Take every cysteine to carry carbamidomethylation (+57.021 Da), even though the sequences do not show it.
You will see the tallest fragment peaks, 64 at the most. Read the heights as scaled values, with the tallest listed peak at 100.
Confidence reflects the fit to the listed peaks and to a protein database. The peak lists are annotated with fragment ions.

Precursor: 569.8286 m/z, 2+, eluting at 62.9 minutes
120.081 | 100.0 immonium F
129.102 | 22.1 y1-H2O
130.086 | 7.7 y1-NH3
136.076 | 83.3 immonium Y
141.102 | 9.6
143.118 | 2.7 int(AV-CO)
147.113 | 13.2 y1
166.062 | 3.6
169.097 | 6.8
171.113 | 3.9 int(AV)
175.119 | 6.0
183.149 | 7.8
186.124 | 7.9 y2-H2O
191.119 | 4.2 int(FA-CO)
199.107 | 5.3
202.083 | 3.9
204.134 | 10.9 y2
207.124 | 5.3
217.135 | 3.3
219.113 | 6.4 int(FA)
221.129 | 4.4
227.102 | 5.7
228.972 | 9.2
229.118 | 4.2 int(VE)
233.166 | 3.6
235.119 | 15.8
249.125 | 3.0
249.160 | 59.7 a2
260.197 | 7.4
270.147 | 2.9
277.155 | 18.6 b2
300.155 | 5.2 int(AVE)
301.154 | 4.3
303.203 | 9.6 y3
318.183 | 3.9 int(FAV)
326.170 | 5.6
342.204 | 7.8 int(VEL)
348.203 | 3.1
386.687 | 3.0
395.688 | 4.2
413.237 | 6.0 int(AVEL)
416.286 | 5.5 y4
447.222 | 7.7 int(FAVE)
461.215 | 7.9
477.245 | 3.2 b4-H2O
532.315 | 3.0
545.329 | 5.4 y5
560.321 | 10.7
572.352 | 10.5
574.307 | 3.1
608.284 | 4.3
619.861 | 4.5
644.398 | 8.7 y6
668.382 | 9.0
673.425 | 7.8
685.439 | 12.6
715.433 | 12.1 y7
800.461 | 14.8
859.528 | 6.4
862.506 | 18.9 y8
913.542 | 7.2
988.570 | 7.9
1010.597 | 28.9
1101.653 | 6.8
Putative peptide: YLFAVELVGK
P(correct): 99%
PTMs: none
Formula: C56H87N11O14
Calculated mass: 1137.6434 Da
Share of listed intensity explained: 62%
Cleavages seen: 8 of 9
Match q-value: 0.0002
Probable second peptide in the scan: FPEPHIESVLSNVIK (3+), giving y2 at 260.197 | b5 at 608.284 | y6 at 673.425 | y8 at 859.528 | y9 at 988.570 | y10 at 1101.653

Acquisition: Conditions of this sample: organism: Metallosphaera javensis; material: whole cells; treatment: none (host monoculture). The protein sample was treated with trypsin for digestion. Measured on Orbitrap Exploris 480 (HCD).